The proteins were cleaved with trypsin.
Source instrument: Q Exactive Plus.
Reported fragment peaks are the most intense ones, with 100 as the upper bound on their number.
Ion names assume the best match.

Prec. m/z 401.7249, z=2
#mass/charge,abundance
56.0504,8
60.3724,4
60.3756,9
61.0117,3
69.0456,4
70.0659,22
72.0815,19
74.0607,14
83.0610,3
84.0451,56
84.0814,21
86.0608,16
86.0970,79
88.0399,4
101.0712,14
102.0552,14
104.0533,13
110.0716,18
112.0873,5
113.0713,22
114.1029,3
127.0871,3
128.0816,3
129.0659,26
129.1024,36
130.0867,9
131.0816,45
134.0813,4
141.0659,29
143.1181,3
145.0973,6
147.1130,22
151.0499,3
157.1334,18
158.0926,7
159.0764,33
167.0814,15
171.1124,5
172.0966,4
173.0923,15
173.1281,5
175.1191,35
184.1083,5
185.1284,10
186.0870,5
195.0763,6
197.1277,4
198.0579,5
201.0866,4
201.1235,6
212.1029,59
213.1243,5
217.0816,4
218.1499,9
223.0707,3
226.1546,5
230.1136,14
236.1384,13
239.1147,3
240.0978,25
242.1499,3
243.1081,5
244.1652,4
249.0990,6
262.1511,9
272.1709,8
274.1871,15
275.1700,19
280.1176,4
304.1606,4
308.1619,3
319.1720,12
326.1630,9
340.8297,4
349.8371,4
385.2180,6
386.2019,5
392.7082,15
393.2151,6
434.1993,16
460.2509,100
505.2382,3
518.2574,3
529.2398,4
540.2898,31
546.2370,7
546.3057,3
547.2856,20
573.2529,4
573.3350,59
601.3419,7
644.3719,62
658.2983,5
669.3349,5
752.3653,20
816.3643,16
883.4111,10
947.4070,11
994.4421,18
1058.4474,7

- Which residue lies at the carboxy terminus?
  The residue is lysine (K).

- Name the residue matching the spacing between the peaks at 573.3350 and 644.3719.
  gap=71.0369; residue=alanine (A); residue mass=71.0371

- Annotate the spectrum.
  147.1130 → y1+ +K
218.1499 → y2+ +A
275.1700 → y3+ +G
460.2509 → y5+ +GQ
573.3350 → y6+ +L
644.3719 → y7+ +A
159.0764 → b2+ +GT
230.1136 → b3+ +A
129.1024 → y1-H2O+
130.0867 → y1-NH3+
201.1235 → y2-NH3+
385.2180 → y4-H2O+
386.2019 → y4-NH3+
141.0659 → b2-H2O+
212.1029 → b3-H2O+
131.0816 → a2+
393.2151 → precursor-NH3++
242.1499 → internal-ALG
243.1081 → internal-GQG
74.0607 → imm(T)
84.0451 → imm(Q-NH3)
84.0814 → imm(K-NH3)
86.0970 → imm(L/I)
101.0712 → imm(Q)

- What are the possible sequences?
    GTALGQGAK: almost certain

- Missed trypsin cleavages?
  It has none.

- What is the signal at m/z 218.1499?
  m/z 218.1499 = y2+; the last 2 residues (AK), charge 1+.

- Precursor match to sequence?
  Referenced to the computed m/z of 401.7245, the error is +1.0 ppm.

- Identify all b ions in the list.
  b2 and b3.